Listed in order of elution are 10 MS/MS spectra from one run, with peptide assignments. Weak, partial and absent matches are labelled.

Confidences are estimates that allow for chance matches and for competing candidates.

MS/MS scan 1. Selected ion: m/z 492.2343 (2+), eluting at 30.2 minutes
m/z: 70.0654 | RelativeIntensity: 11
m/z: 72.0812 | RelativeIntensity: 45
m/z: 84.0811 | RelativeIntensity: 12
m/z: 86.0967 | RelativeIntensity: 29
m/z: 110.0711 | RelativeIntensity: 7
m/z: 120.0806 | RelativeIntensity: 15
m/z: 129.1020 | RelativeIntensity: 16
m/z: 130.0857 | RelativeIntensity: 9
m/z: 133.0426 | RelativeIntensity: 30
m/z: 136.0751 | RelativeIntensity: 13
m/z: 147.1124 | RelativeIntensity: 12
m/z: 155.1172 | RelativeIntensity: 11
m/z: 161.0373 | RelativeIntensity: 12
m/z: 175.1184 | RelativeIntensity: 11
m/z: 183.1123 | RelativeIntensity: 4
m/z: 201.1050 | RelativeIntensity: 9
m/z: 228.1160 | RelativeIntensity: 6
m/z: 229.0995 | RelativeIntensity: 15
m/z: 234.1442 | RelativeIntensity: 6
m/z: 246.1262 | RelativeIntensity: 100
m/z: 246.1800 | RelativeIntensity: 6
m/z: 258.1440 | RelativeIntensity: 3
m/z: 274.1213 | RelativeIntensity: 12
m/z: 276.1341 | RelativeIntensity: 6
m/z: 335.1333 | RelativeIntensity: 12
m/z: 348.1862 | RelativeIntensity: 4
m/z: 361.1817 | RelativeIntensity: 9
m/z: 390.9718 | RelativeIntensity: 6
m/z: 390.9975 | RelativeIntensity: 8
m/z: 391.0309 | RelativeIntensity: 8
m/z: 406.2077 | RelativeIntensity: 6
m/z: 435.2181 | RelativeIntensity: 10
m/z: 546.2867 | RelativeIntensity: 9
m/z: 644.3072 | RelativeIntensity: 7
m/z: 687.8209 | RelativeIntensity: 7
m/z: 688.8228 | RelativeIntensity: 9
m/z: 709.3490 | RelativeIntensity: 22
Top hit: C(+57.02)LFQSNSK [fairly high]
Formula: C41H66N12O14S
Explained intensity: 51%
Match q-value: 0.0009
From protein: Serotransferrin (TF, Q29443)
Position in protein: 646-653
Neutral mass: 982.454 Da
Peptide ends: one end was not made by the enzyme
Residues the ladder does not order: C1-L2, F3-Q4
Matched peaks:
* 84.0811 = immonium K-NH3
* 86.0967 = immonium L/I
* 120.0806 = immonium F
* 129.1020 = y1-H2O
* 130.0857 = y1-NH3
* 133.0426 = a1
* 147.1124 = y1
* 234.1442 = y2
* 246.1262 = a2
* 274.1213 = b2
* 276.1341 = internal FQ
* 348.1862 = y3
* 435.2181 = y4

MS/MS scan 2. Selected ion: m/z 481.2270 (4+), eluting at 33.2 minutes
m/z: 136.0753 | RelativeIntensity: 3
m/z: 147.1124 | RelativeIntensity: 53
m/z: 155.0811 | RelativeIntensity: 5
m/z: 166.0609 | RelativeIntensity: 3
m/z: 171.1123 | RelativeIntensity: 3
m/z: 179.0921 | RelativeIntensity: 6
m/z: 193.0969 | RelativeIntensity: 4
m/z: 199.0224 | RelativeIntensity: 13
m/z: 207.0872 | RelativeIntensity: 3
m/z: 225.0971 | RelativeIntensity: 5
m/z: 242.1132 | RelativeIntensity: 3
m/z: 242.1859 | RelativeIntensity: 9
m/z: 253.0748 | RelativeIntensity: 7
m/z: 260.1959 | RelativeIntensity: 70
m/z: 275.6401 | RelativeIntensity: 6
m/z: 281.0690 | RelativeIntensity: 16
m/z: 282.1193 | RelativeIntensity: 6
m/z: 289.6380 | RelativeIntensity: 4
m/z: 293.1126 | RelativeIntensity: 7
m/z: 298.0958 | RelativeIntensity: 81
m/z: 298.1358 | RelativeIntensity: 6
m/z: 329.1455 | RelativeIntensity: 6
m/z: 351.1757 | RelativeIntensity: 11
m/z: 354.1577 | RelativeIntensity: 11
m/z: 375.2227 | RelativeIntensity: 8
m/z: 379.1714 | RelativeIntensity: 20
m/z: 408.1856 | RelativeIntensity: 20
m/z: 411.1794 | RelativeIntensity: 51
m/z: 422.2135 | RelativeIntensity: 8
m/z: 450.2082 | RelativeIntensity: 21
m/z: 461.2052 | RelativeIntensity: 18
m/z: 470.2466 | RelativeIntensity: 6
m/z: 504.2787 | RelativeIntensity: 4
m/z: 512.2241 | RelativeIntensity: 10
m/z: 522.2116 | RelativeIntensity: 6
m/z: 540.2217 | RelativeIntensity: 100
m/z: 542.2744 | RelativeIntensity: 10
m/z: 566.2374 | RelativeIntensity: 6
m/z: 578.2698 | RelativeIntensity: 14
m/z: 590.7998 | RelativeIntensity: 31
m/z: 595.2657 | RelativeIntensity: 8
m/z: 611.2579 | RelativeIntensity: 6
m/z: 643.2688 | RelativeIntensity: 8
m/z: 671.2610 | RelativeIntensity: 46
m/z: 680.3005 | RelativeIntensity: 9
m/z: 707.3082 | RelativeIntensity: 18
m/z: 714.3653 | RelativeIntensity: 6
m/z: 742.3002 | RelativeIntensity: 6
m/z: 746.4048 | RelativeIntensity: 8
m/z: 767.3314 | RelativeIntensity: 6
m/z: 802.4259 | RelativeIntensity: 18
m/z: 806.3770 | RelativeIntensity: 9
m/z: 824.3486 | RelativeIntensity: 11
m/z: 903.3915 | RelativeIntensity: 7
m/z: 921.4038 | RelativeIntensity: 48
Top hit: C(+57.02)HIEMAPGSHAQEVDIK [high]
Formula: C80H128N24O27S2
Explained intensity: 68%
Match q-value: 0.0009
From protein: Podocalyxin (PODXL, F1MLI8)
Position in protein: 343-359
Neutral mass: 1920.879 Da
Peptide ends: one end was not made by the enzyme
Residues the ladder does not order: C1-H2, G8-S9, A11-V14
Matched peaks:
* 147.1124 = y1
* 155.0811 = internal PG
* 207.0872 = internal SH-H2O
* 225.0971 = internal SH
* 242.1132 = internal PGS
* 242.1859 = y2-H2O
* 260.1959 = y2
* 282.1193 = internal GSH
* 298.0958 = b2
* 329.1455 = internal AQE
* 375.2227 = y3
* 379.1714 = internal PGSH
* 411.1794 = b3
* 450.2082 = internal PGSHA
* 470.2466 = y8 2+
* 512.2241 = a4
* 522.2116 = b4-H2O
* 540.2217 = b4
* 542.2744 = y10 2+
* 578.2698 = internal PGSHAQ
* 590.7998 = y11 2+
* 643.2688 = a5
* 671.2610 = b5
* 714.3653 = y6-NH3
* 742.3002 = b6
* 802.4259 = y7

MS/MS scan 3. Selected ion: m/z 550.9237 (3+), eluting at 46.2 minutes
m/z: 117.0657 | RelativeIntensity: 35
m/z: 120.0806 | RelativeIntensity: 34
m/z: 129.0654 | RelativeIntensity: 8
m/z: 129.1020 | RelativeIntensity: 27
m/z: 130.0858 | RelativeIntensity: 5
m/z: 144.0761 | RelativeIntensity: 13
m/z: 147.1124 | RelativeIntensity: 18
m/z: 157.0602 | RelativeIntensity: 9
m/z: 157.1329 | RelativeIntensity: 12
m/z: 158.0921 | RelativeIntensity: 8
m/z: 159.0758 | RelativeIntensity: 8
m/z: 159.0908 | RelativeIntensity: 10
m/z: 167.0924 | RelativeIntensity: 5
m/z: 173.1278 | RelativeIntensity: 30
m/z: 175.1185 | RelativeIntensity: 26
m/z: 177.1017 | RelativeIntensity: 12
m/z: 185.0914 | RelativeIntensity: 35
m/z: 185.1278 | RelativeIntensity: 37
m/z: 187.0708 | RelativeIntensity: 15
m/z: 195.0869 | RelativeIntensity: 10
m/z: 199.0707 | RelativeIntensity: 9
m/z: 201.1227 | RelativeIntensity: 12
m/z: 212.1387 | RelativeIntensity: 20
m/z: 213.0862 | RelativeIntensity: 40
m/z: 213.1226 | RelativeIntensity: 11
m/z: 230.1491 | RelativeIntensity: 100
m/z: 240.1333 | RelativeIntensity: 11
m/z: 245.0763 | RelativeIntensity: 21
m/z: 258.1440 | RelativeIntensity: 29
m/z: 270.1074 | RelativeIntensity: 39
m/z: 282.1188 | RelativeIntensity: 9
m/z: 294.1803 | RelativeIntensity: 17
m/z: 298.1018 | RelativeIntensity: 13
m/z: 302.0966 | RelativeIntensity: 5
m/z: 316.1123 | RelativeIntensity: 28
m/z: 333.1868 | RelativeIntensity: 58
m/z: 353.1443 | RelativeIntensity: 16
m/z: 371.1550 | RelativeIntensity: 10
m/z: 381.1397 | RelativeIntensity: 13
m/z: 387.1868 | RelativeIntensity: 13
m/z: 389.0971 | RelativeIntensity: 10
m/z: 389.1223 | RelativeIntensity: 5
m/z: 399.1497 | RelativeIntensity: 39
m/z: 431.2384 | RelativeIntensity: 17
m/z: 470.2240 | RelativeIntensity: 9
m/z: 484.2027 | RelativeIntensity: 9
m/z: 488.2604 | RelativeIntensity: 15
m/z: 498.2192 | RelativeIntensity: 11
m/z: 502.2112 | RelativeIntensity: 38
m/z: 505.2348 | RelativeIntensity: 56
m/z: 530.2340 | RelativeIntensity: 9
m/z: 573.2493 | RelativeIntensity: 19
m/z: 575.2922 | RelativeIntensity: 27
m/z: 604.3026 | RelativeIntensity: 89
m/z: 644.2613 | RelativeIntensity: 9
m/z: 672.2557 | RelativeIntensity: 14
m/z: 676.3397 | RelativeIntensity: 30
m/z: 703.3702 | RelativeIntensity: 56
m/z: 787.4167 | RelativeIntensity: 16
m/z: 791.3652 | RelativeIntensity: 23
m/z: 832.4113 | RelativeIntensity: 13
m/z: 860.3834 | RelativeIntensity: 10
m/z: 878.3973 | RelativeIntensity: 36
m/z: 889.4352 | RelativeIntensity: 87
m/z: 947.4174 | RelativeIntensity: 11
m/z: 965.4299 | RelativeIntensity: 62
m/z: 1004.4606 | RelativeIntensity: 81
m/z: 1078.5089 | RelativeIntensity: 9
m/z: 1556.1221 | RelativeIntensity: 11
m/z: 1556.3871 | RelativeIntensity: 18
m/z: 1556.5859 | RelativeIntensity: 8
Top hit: (+57.02)-SLEDALSSDTSGHFK [medium]
Neutral mass: 1649.749 Da
Matched peaks:
* 117.0657 = a1
* 120.0806 = immonium F
* 129.1020 = y1-H2O
* 130.0858 = y1-NH3
* 147.1124 = y1
* 230.1491 = a2
* 240.1333 = b2-H2O
* 258.1440 = b2
* 282.1188 = internal SGH
* 294.1803 = y2
* 298.1018 = internal EDA-H2O
* 316.1123 = internal EDA
* 387.1868 = b3
* 431.2384 = y3
* 484.2027 = b4-H2O
* 488.2604 = y4
* 502.2112 = b4
* 573.2493 = b5
* 575.2922 = y5
* 676.3397 = y6
* 791.3652 = y7
* 878.3973 = y8
* 947.4174 = y9-H2O
* 965.4299 = y9
* 1078.5089 = y10

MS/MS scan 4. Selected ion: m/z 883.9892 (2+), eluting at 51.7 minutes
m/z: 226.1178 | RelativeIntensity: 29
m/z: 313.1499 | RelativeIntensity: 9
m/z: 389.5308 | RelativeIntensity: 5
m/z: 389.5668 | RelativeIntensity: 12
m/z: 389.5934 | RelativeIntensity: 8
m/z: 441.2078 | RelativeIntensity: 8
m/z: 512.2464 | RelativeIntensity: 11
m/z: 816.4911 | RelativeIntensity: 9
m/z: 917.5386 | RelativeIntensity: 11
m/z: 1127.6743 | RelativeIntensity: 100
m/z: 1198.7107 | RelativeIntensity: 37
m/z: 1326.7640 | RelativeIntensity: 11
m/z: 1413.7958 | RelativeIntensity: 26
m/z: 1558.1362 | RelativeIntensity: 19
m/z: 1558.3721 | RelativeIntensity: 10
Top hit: GAPQSQAPLTTTVINIR [fairly high]
Formula: C76H131N23O25
Explained intensity: 82%
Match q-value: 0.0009
Neutral mass: 1765.964 Da
Peptide ends: one end was not made by the enzyme
Residues the ladder does not order: G1-P3, P8-L9, T11-R17
Matched peaks:
* 226.1178 = b3
* 313.1499 = internal PQS
* 441.2078 = b5
* 512.2464 = internal PQSQA
* 816.4911 = y7
* 917.5386 = y8
* 1127.6743 = y10
* 1198.7107 = y11
* 1326.7640 = y12
* 1413.7958 = y13

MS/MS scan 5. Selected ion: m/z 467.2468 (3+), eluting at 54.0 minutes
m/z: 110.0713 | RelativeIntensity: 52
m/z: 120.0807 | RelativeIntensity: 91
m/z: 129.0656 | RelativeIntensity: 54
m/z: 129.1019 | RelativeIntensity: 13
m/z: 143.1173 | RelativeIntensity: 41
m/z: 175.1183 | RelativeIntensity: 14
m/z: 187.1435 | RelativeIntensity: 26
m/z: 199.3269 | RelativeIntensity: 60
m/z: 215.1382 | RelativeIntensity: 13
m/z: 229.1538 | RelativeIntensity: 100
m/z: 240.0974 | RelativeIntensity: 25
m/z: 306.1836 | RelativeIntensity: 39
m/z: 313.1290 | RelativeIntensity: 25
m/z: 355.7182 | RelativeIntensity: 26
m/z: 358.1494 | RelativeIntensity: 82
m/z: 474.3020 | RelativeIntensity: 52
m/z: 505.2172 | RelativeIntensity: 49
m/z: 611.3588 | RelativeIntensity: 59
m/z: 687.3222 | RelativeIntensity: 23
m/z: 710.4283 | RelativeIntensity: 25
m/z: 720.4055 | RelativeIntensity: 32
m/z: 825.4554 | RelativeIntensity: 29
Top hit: EQGLFDVHSVLR [fairly high]
Formula: C62H98N18O19
Explained intensity: 44%
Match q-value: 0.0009
From protein: CD276 antigen (CD276, F1N2H6)
Neutral mass: 1398.719 Da
Peptide ends: one end was not made by the enzyme
Residues the ladder does not order: E1-F5, S9-L11
Matched peaks:
* 110.0713 = immonium H
* 120.0807 = immonium F
* 175.1183 = y1
* 240.0974 = b2-H2O
* 306.1836 = y5 2+
* 355.7182 = y6 2+
* 474.3020 = y4
* 611.3588 = y5
* 710.4283 = y6
* 825.4554 = y7

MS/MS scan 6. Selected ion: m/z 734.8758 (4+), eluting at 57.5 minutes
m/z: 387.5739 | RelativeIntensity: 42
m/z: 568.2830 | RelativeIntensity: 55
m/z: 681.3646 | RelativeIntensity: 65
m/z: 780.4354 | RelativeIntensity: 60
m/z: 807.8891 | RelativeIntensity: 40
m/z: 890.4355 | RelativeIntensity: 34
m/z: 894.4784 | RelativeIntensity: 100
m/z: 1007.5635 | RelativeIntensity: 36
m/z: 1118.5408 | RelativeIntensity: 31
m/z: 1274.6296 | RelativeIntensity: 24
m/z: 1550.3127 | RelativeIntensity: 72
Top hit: (+57.02)-RPQELVNLLSDPDQGVEVTGHFETAK [very low]
Neutral mass: 2935.474 Da
Matched peaks:
* 568.2830 = b4
* 681.3646 = b5
* 780.4354 = b6
* 807.8891 = y15 2+
* 890.4355 = y8
* 894.4784 = b7
* 1007.5635 = b8
* 1118.5408 = y10
* 1274.6296 = y12

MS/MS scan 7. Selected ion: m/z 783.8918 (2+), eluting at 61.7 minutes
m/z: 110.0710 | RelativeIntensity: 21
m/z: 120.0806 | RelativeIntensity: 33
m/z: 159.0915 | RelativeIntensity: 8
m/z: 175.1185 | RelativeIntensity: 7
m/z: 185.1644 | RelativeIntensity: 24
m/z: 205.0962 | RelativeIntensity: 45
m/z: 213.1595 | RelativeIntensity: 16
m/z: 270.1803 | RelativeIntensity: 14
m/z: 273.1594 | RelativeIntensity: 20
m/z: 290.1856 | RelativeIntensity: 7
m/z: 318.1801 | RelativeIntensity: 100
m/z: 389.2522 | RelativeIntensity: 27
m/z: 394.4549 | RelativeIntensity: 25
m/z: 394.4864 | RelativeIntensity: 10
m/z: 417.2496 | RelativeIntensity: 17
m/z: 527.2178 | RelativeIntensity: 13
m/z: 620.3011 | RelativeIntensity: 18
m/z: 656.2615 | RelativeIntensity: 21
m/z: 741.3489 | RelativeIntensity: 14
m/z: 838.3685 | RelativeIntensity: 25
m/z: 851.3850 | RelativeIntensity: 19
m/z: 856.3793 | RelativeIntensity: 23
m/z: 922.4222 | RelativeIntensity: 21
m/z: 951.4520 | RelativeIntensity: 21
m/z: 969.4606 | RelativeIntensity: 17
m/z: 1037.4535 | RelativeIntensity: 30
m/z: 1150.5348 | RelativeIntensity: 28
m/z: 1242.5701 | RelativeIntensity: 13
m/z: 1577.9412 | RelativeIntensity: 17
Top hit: FGIVLDAGSSHTSLY [high]
Formula: C71H107N17O23
Explained intensity: 64%
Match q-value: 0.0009
From protein: Ectonucleoside triphosphate diphosphohydrolase 1 (ENTPD1, O18956)
Position in protein: 49-63
Neutral mass: 1565.769 Da
Peptide ends: one end was not made by the enzyme
Residues the ladder does not order: F1-G2, G8-S10, H11-Y15
Matched peaks:
* 110.0710 = immonium H
* 120.0806 = immonium F
* 185.1644 = internal IV-CO
* 205.0962 = b2
* 213.1595 = internal IV
* 270.1803 = internal GIV
* 290.1856 = a3
* 318.1801 = b3
* 389.2522 = a4
* 417.2496 = b4
* 620.3011 = y5
* 851.3850 = y8
* 922.4222 = y9
* 1037.4535 = y10
* 1150.5348 = y11

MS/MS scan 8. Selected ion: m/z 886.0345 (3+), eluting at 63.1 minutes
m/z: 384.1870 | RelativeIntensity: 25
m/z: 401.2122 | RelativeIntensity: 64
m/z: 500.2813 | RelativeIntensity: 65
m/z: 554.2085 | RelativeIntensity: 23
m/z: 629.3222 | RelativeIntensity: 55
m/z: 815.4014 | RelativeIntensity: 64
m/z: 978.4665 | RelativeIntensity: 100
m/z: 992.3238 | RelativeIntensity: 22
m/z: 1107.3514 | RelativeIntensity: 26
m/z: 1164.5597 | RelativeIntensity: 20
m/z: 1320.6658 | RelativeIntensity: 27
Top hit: WAQPPDEDC(+57.02)YDDSVYWEVPER [fairly high]
Formula: C118H158N28O41S
Explained intensity: 85%
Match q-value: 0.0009
From protein: Ammonium transporter Rh type A (RHAG, Q9GKN7)
Position in protein: 391-411
Neutral mass: 2655.082 Da
Peptide ends: one end was not made by the enzyme
Residues the ladder does not order: W1-D12, S13-V14, P19-R21
Matched peaks:
* 384.1870 = y3-NH3
* 401.2122 = y3
* 500.2813 = y4
* 554.2085 = internal PPDED
* 629.3222 = y5
* 815.4014 = y6
* 978.4665 = y7
* 1164.5597 = y9

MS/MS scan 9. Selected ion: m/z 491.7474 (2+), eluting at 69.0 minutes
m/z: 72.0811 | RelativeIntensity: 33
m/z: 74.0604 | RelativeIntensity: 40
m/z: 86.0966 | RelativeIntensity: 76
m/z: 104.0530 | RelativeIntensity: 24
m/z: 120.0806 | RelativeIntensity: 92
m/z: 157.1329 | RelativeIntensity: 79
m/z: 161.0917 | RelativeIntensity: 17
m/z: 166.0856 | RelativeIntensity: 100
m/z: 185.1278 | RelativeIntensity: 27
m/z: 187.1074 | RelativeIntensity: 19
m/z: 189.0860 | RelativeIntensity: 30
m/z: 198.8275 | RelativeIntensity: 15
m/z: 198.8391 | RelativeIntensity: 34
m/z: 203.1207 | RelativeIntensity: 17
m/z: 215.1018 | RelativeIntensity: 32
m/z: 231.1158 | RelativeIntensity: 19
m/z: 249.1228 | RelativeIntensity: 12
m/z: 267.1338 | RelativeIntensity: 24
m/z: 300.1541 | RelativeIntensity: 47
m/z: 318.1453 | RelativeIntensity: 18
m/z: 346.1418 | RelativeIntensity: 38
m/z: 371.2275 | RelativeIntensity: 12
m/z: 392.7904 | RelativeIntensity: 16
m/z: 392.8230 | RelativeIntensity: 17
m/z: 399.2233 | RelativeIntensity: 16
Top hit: ALDVMVSTF [high]
Formula: C44H71N9O14S
Explained intensity: 91%
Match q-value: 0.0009
Neutral mass: 981.480 Da
Peptide ends: one end was not made by the enzyme
Residues the ladder does not order: A1-L2, M5-S7
Matched peaks:
* 72.0811 = immonium V
* 74.0604 = immonium T
* 86.0966 = immonium L/I
* 104.0530 = immonium M
* 120.0806 = immonium F
* 157.1329 = a2
* 161.0917 = internal ST-CO
* 166.0856 = y1
* 185.1278 = b2
* 187.1074 = internal VS
* 189.0860 = internal ST
* 203.1207 = internal VM-CO
* 215.1018 = internal DV
* 231.1158 = internal VM
* 249.1228 = y2-H2O
* 267.1338 = y2
* 300.1541 = b3
* 318.1453 = internal MVS
* 346.1418 = internal DVM
* 371.2275 = a4
* 399.2233 = b4

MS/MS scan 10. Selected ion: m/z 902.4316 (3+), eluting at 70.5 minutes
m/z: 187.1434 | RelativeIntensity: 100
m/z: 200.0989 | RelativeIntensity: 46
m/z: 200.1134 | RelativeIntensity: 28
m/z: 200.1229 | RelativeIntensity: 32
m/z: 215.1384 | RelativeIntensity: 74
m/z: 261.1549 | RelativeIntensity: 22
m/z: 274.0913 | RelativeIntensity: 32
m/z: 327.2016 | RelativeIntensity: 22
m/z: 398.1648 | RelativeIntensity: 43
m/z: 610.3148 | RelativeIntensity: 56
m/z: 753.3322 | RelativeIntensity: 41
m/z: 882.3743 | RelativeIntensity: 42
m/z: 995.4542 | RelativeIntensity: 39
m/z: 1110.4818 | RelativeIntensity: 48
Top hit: TILPNGEVIADTEELDIENC(+57.02)FANK [fairly high]
Formula: C116H185N29O43S
Explained intensity: 74%
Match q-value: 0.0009
From protein: Pregnancy zone protein (LOC506828, F1MJK3)
Position in protein: 540-563
Neutral mass: 2704.273 Da
Peptide ends: one end was not made by the enzyme
Residues the ladder does not order: T1-I2, L3-L15, N19-A22, N23-K24
Matched peaks:
* 187.1434 = a2
* 215.1384 = b2
* 261.1549 = y2
* 398.1648 = internal PNGE
* 610.3148 = internal PNGEVI
* 753.3322 = y6
* 882.3743 = y7
* 995.4542 = y8
* 1110.4818 = y9

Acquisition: The biological material was derived from Bos taurus. The study asks how infection with the parasite Theileria annulata changes the protein cargo of extracellular vesicles released by host cells. EV were isolated from a bovine lymphosarcoma cell line (BL20) and the same line infected in vitro with T. annulata (TBL20), with six biological replicates each, and compared by label-free proteomics. Experimental condition: strain: TBL20 (BL20 infected with Theileria annulata Hissar); material: extracellular vesicles from culture supernatant; treatment: Theileria annulata infection; time: 12 hours conditioning; medium: RPMI with 20% EV-depleted fetal calf serum; extract: ultracentrifugation EV pellet, tryptic digest. The proteins had been digested by trypsin. Instrument for these spectra: Q Exactive.